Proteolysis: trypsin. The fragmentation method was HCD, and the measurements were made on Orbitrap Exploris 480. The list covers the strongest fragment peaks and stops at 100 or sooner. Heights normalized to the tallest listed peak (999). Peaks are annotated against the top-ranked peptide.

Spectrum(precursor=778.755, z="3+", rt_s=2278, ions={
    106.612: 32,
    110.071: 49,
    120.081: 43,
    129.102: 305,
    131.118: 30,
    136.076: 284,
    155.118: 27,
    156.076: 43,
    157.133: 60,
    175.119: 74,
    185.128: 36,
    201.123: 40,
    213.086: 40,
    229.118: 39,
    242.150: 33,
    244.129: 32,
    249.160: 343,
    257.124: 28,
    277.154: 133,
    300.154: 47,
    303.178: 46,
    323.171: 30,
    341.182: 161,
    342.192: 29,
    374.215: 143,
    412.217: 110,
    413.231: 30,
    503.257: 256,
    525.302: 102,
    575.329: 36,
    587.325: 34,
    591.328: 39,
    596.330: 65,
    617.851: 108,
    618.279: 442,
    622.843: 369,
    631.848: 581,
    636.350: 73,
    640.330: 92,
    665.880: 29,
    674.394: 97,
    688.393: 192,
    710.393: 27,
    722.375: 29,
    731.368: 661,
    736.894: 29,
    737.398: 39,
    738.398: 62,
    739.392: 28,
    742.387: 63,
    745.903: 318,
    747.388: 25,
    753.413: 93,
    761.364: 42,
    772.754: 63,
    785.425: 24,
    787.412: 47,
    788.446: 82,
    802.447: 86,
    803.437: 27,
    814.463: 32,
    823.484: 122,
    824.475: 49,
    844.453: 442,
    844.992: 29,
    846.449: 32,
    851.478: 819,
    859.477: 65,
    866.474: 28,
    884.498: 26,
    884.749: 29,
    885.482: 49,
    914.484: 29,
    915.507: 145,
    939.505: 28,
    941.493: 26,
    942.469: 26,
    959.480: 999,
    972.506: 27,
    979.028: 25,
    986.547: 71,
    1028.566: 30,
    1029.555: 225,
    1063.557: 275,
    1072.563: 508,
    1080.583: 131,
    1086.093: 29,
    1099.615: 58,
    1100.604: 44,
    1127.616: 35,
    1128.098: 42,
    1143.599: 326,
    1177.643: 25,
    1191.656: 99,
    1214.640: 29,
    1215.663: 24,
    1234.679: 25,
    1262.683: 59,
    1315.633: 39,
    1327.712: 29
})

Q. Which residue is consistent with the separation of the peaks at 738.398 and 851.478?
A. The gap comes to 113.080. The residue that fits is leucine or isoleucine (L/I), residue mass 113.084.

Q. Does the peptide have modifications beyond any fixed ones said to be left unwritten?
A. No, nothing to report.

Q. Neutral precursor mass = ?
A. First m/z − 1.00728, then × 3: 2333.243 Da.

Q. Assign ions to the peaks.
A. 175.12 is y(1); 303.18 is y(3); 374.22 is y(4); 503.26 is y(5); 618.28 is y(6); 731.37 is y(7); 844.45 is y(8); 959.48 is y(9); 1072.56 is y(10); 1143.60 is y(11); 636.35 is y(12)++; 742.39 is y(14)++; 979.03 is y(18)++; 1029.56 is y(19)++; 1086.09 is y(20)++; 277.15 is b(2); 591.33 is b(5); 738.40 is b(6); 851.48 is b(7); 1063.56 is b(9); 1191.66 is b(10); 596.33 is b(10)++; 1262.68 is b(11); 631.85 is b(11)++; 688.39 is b(12)++; 745.90 is b(13)++; 802.45 is b(14)++; 587.33 is b(10)-H2O++; 622.84 is b(11)-H2O++; 736.89 is b(13)-H2O++; 972.51 is b(17)-NH3++; 249.16 is a(2); 823.48 is a(7); 772.75 is parent-H2O+++; 157.13 is int(AI-CO); 185.13 is int(AI); 201.12 is int(ID-CO); 213.09 is int(PD); 229.12 is int(ID); 244.13 is int(DK); 300.15 is int(AID); 341.18 is int(PDK); 412.22 is int(PDKA); 525.30 is int(PDKAI); 640.33 is int(PDKAID); 120.08 is imm(F); 136.08 is imm(Y); 737.40 is b(13)-H2O++ 13C

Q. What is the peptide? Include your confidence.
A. YLTGRFLPDKAIDILDEAGAR (prob. 0.99)

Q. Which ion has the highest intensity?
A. The peak at m/z 959.480 comes from y(9), that is, the last 9 residues (DILDEAGAR), charge 1+.